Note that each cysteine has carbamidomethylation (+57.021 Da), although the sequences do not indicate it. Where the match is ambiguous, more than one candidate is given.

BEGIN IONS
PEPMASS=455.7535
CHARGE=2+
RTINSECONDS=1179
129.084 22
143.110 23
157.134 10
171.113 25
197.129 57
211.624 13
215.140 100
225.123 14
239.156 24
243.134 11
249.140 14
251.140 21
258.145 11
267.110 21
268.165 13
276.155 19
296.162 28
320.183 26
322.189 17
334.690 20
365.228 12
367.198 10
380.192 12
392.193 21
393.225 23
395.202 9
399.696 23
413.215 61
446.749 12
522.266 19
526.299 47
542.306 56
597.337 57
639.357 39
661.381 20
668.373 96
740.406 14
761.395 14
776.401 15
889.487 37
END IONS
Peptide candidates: {"ELAALHEK": "very high"}
Molecular formula: C40H67N11O13 | Error: +0.5 ppm | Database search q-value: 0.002 | Organism: Brucella abortus | Order not fixed by the main ion series: E1-L2, E7-K8
Fragment matches: 276.155 y2+; 413.215 y3+; 526.299 y4+; 597.337 y5+; 668.373 y6+; 334.690 y6++; 243.134 b2+; 258.145 y2-H2O+; 395.202 y3-H2O+; 225.123 b2-H2O+; 296.162 b3-H2O+; 367.198 b4-H2O+; 215.140 a2+; 446.749 prec-H2O++; 267.110 internal HE; 322.189 internal ALH; 380.192 internal LHE; 393.225 internal AALH

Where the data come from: The sample derives from Brucella abortus. Experimental condition: strain: 104-M; material: cells. Digestion: trypsin. These spectra were measured on Q Exactive.